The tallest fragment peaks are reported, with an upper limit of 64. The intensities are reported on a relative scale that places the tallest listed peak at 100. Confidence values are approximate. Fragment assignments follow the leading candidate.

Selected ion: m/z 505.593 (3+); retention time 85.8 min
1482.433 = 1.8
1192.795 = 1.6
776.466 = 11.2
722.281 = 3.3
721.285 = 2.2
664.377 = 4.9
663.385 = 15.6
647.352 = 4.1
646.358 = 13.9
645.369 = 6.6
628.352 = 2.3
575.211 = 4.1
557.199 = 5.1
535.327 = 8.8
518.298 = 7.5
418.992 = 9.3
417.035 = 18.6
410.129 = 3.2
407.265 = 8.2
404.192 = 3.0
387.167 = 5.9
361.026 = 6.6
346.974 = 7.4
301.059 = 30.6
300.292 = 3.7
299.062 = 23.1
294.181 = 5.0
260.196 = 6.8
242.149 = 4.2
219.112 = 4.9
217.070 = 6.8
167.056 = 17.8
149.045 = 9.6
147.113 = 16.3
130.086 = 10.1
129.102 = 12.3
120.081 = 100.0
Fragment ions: 147.11: y1+ +K, 260.20: y2+ +L, 407.27: y3+ +F, 535.33: y4+ +Q, 663.39: y5+ +Q, 776.47: y6+ +L, 219.11: b2+ +FA, 129.10: y1-H2O+, 130.09: y1-NH3+, 518.30: y4-NH3+, 646.36: y5-NH3+, 575.21: b6-NH3+, 721.29: b7-H2O+, 722.28: b7-NH3+, 242.15: int. LQ, 404.19: int. QQF, 120.08: immonium F
Proposed peptide: FANDGSFLQQFLK
Estimated probability: 99%
Modifications: none; Formula: C71H103N17O20; Monoisotopic mass: 1513.7565 Da; Intensity explained: 57%; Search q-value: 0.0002; Protein match: SURP and G-patch domain-containing protein 1 (Sugp1, Q8CH02); Position in protein: 82-94; Taxon: Mus musculus; Precursor neutral mass: 1513.757 Da

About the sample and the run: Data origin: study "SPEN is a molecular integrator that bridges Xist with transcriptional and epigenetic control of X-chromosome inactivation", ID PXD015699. The specimen is from Mus musculus. Sample details: material: nuclear extract; extract: GFP-trap immunoprecipitate. The proteins had been digested by trypsin. How were the spectra acquired? On Q Exactive HF-X, using HCD.